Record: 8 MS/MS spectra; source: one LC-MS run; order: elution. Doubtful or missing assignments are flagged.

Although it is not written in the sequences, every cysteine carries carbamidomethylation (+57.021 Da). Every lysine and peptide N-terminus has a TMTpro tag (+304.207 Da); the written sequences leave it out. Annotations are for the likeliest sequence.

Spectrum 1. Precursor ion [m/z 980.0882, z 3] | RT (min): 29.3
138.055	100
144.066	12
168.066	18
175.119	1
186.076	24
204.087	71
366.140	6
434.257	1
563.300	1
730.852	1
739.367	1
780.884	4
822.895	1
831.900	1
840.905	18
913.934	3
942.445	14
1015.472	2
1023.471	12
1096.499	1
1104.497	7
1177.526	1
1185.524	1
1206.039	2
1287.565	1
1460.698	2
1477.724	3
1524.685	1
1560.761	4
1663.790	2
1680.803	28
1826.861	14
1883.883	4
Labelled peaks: 175.119 y1 +R | 434.257 b1 +E | 563.300 b2 +E | 138.055 ox HexNAc fragment | 144.066 ox HexNAc fragment | 168.066 ox HexNAc-2H2O | 186.076 ox HexNAc-H2O | 204.087 ox HexNAc | 366.140 ox HexHexNAc | 739.367 Y0²⁺ | 840.905 Y1²⁺ | 942.445 Y2²⁺ | 1023.471 Y3²⁺ | 1104.497 Y4²⁺ | 1185.524 Y5²⁺ | 1477.724 Y0 | 1680.803 Y1 | 1883.883 Y2
Sequence: EEQFNSTYR with an N-glycan of about 1461 Da, composition not settled - 0.90

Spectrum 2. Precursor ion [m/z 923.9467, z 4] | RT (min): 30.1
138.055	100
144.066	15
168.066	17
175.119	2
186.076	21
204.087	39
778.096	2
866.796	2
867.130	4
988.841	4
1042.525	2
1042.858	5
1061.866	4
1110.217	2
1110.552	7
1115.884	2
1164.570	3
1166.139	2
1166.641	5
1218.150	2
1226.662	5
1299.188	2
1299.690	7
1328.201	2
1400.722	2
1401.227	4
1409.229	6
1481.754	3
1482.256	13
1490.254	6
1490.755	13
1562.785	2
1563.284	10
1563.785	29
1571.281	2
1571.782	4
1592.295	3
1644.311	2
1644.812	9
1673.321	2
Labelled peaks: no assignments
Sequence: not identified

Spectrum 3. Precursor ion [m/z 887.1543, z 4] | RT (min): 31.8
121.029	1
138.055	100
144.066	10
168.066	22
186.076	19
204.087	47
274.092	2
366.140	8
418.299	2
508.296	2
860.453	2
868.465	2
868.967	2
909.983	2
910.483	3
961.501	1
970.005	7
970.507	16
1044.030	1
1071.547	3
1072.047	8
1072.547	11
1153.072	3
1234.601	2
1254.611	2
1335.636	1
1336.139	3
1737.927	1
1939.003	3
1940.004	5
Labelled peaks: no assignments
Sequence: no reliable match

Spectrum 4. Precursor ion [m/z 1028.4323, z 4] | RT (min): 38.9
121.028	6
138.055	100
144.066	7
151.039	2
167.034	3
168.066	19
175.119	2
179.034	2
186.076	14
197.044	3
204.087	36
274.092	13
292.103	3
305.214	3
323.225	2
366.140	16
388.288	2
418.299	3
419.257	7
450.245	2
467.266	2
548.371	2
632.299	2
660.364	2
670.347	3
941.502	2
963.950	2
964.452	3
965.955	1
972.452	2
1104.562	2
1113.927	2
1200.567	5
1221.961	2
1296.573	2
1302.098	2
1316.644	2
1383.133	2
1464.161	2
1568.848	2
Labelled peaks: 175.119 y1 +R | 450.245 y3 +FQ | 941.502 b6 | 1104.562 b7 +Y | 1316.644 b9 +PD | 138.055 ox HexNAc fragment | 144.066 ox HexNAc fragment | 168.066 ox HexNAc-2H2O | 186.076 ox HexNAc-H2O | 204.087 ox HexNAc | 274.092 ox NeuAc-H2O | 292.103 ox NeuAc | 366.140 ox HexHexNAc | 1200.567 Y1²⁺ | 1302.098 Y2²⁺ | 1383.133 Y3²⁺ | 1464.161 Y4²⁺ | 305.214 cleaved tag
Sequence: EHEGAIYPDN[Glycan:HexNAc4Hex5NeuAc1]TTDFQR - 0.90
Taxon: Homo sapiens

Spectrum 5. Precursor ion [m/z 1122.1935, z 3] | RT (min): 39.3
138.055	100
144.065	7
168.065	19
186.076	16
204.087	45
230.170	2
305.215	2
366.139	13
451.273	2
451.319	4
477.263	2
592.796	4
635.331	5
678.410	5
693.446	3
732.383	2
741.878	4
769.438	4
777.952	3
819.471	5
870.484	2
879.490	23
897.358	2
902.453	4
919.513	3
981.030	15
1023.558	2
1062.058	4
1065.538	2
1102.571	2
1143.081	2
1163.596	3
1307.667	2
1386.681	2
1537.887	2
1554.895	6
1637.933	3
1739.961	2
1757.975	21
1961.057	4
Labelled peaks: 451.319 y1 +K | 693.446 y3 +LE | 1023.558 y6 +SQD | 919.513 y5-NH3 | 138.055 ox HexNAc fragment | 144.065 ox HexNAc fragment | 168.065 ox HexNAc-2H2O | 186.076 ox HexNAc-H2O | 204.087 ox HexNAc | 366.139 ox HexHexNAc | 777.952 Y0²⁺ | 879.490 Y1²⁺ | 981.030 Y2²⁺ | 1062.058 Y3²⁺ | 1143.081 Y4²⁺ | 1554.895 Y0 | 1757.975 Y1 | 1961.057 Y2 | 305.215 cleaved tag
Sequence: N[Glycan:HexNAc5Hex4Fuc1]ISQDLEK - 0.90
Taxon: Homo sapiens

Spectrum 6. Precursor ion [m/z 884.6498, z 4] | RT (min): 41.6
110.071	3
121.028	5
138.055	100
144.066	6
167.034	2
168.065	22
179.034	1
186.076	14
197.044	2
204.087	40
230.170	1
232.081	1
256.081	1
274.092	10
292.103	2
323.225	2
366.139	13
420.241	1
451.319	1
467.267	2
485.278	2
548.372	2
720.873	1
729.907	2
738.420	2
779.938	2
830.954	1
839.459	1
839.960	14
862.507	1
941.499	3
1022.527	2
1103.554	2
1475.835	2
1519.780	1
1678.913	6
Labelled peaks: 451.319 y1 +K | 420.241 b1 +D | 138.055 ox HexNAc fragment | 144.066 ox HexNAc fragment | 168.065 ox HexNAc-2H2O | 186.076 ox HexNAc-H2O | 204.087 ox HexNAc | 274.092 ox NeuAc-H2O | 292.103 ox NeuAc | 366.139 ox HexHexNAc | 738.420 Y0²⁺ | 839.960 Y1²⁺ | 941.499 Y2²⁺ | 1022.527 Y3²⁺ | 1103.554 Y4²⁺ | 1475.835 Y0 | 1678.913 Y1
Sequence: DFVNASSK, glycosylated (about 2060 Da of glycan, composition uncertain) - 0.90

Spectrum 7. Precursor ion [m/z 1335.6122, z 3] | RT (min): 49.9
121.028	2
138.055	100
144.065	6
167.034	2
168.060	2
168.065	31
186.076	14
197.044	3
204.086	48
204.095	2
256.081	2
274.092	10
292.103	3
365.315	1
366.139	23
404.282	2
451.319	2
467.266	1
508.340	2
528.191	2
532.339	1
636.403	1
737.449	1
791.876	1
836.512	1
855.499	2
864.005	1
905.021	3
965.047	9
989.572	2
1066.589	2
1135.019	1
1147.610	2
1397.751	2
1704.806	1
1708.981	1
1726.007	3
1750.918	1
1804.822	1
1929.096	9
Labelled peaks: 451.319 y1 +K | 508.340 y2 +G | 636.403 y3 +Q | 737.449 y4 +T | 836.512 y5 +V | 404.282 b1 +V | 532.339 b2 +Q | 989.572 b6 | 467.266 y6-NH3²⁺ | 138.055 ox HexNAc fragment | 144.065 ox HexNAc fragment | 168.065 ox HexNAc-2H2O | 186.076 ox HexNAc-H2O | 204.086 ox HexNAc | 274.092 ox NeuAc-H2O | 292.103 ox NeuAc | 366.139 ox HexHexNAc | 528.191 ox Hex2HexNAc | 965.047 Y1²⁺ | 1066.589 Y2²⁺ | 1147.610 Y3²⁺ | 1726.007 Y0 | 1929.096 Y1
Sequence: VQPFN[Glycan:HexNAc5Hex6NeuAc1]VTQGK - 0.90
Taxon: Homo sapiens

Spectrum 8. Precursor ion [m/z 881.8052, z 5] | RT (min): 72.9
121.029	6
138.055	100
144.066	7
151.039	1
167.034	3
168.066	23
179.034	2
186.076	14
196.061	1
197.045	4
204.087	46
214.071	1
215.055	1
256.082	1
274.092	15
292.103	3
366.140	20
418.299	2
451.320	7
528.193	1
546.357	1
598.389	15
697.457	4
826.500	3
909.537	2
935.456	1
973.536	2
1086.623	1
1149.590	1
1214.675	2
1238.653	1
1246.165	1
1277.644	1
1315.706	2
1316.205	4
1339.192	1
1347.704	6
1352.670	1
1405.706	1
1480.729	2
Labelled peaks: 451.320 y1 +K | 598.389 y2 +F | 697.457 y3 +V | 826.500 y4 +E | 973.536 y5 +M[Oxidation] | 1086.623 y6 +L | 1214.675 y7 +Q | 418.299 b1 +L | 546.357 b3 +GA | 935.456 b6 +CND | 1149.590 b8 +TL | 1277.644 b9 +Q | 1405.706 b10 +Q | 909.537 y5-CH4SO | 138.055 ox HexNAc fragment | 144.066 ox HexNAc fragment | 168.066 ox HexNAc-2H2O | 186.076 ox HexNAc-H2O | 204.087 ox HexNAc | 274.092 ox NeuAc-H2O | 292.103 ox NeuAc | 366.140 ox HexHexNAc | 528.193 ox Hex2HexNAc | 1246.165 Y0²⁺ | 1347.704 Y1²⁺
Sequence: LGACN[Glycan:HexNAc4Hex5NeuAc1]DTLQQLM[Oxidation]EVFK - 0.90
Taxon: Homo sapiens

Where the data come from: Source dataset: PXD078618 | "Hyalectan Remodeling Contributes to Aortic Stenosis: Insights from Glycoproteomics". Sample source (organism): Homo sapiens. Guanidine HCl extracts of valve leaflets; reduction, alkylation, trypsin/LysC digestion, C18 cleanup, TMTpro 16plex labelling, HILIC-Z glycopeptide enrichment into 16 fractions; nanoLC C18 on Orbitrap Ascend with HCD-alt-EThcD. Conditions of this sample: material: aortic valve leaflet; extract: guanidine HCl extract, glycopeptide enriched (HILIC-Z); multiplexed groups: control valve, noncalcified and calcified regions of diseased valve, pooled reference. The proteins had been digested by trypsin. For these measurements the instrument was Orbitrap Ascend and fragmentation was done by HCD.